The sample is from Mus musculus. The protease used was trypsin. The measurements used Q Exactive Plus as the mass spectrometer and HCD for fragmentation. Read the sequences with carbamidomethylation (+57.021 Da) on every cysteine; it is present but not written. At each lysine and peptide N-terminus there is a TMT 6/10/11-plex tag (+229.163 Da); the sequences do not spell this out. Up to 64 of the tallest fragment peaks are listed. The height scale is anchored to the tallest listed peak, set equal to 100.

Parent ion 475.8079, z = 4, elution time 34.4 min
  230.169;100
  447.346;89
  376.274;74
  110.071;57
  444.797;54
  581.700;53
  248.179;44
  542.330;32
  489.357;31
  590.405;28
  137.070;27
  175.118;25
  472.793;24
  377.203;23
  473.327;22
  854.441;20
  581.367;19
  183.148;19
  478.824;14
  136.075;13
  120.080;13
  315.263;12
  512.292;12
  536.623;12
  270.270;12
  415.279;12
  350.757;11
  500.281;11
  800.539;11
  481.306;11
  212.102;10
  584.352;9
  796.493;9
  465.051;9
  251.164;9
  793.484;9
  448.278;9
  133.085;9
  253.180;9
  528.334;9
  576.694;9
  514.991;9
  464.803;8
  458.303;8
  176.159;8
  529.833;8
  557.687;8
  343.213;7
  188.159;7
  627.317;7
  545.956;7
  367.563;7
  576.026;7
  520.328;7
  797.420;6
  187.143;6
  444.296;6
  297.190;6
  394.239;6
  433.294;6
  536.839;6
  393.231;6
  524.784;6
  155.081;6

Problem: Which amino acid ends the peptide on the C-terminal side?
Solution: That is lysine (K).

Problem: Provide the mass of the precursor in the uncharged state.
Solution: In daltons, 1899.202, from (m/z − 1.00728) × 4.

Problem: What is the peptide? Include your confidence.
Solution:
* IKEDRPITIK (prob. 99%)

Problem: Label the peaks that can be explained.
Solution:
  230.169 whole tag
  350.757 b2^2
  367.563 b5^3
  376.274 y1
  415.279 b3^2
  472.793 b4^2
  478.824 y6^2
  489.357 y2
  542.330 b5-NH3^2
  590.405 y3
  800.539 y5

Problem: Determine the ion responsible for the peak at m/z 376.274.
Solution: The ion observed at m/z 376.274 is y1. It represents the last residue (K), charge 1+.

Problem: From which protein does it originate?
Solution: Vacuolar protein sorting-associated protein 28 homolog (Vps28, Q9D1C8), residues 110 to 119.

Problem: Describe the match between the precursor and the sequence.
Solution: Theoretical m/z 475.8104; mass error -5.3 ppm.